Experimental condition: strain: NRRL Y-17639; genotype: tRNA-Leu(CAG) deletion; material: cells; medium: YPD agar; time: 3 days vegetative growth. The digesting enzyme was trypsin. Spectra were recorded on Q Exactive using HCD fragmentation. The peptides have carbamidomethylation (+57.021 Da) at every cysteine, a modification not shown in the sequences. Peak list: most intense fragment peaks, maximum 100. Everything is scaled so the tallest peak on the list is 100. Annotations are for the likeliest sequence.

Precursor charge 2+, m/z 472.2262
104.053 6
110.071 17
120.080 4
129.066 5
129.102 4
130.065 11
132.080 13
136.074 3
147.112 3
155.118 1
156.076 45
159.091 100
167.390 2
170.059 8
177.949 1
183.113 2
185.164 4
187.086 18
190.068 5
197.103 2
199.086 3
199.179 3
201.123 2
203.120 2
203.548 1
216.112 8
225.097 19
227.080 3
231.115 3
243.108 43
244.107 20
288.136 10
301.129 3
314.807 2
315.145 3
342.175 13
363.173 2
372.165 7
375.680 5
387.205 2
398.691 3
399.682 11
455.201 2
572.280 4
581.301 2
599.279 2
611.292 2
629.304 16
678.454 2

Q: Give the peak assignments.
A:
ion	m/z
y1	156.076
y2	243.108
y3	342.175
y5	572.280
y6	629.304
b2	129.066
b3	315.145
b4	372.165
y2-H2O	225.097
y4-H2O	455.201
y6-H2O	611.292
internal VM-CO	203.120
internal GW-CO	216.112
internal VM	231.115
internal GW	244.107
internal GVM	288.136
internal GWG	301.129
internal GVMV	387.205
imm. M	104.053
imm. H	110.071
imm. W	159.091

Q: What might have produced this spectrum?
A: AGWGVMVSH
Confidence in the match: 99%
Not ruled out: none found

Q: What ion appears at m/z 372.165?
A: You are looking at b4 at m/z 372.165, which corresponds to the first 4 residues (AGWG), charge 1+.

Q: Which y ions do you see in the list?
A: y1, y2, y3, y5 and y6.

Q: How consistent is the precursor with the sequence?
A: The calculated m/z equals 472.2264; accordingly, the error equals -0.3 ppm.

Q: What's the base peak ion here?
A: The peak at m/z 159.091 is assigned to imm. W, which represents the immonium ion of tryptophan.